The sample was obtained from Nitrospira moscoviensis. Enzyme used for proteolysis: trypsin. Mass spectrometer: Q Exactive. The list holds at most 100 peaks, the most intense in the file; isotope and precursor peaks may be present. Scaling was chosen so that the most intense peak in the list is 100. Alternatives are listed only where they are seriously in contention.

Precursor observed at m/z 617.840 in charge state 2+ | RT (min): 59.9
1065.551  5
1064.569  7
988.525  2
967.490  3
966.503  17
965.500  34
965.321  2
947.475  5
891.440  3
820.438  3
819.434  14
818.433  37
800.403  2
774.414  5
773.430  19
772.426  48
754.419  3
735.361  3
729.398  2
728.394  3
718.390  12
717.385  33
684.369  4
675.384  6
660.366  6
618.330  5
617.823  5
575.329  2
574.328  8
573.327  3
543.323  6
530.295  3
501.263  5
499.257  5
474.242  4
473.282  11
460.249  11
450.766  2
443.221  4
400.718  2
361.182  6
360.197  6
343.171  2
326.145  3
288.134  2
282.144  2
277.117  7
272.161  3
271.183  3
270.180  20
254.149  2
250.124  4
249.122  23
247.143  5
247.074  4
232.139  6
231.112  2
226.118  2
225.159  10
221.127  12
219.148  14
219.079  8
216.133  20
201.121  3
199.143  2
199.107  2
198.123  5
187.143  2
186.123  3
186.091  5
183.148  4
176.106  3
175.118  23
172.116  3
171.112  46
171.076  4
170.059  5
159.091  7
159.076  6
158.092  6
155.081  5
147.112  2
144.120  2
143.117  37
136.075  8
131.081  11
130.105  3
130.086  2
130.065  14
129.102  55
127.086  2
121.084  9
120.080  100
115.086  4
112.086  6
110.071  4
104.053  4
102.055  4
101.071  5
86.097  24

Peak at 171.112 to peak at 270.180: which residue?
Delta = 99.068; match: valine (V) (residue mass 99.068).

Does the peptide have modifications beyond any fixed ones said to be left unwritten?
The answer is no.

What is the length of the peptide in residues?
Length: 12 residues.

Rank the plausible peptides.
GIVFTGSIVGER
Probability: 99%

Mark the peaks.
86.097 → L/I immonium
102.055 → E immonium
112.086 → R-NH3 immonium
120.080 → F immonium
121.084 → F immonium 13C
131.081 → TG-CO internal
143.117 → a2
144.120 → a2 13C
158.092 → y1-NH3
159.076 → TG internal
171.112 → b2
172.116 → b2 13C
175.118 → y1
201.121 → SI internal
219.148 → VF-CO internal
221.127 → FT-CO internal
231.112 → FT-H2O internal
247.143 → VF internal
249.122 → FT internal
250.124 → FT internal 13C
270.180 → b3
271.183 → b3 13C
343.171 → y3-H2O
361.182 → y3
400.718 → y8-H2O++
443.221 → y4-NH3
460.249 → y4
573.327 → y5
660.366 → y6
717.385 → y7
718.390 → y7 13C
818.433 → y8
819.434 → y8 13C
820.438 → y8 13C2
965.500 → y9
966.503 → y9 13C
1064.569 → y10

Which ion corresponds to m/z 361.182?
For m/z 361.182, the assignment is y3: the last 3 residues (GER), charge 1+.

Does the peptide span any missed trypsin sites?
No missed cleavages.

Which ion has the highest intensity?
Ion F immonium is the peak at m/z 120.080: the immonium ion of phenylalanine.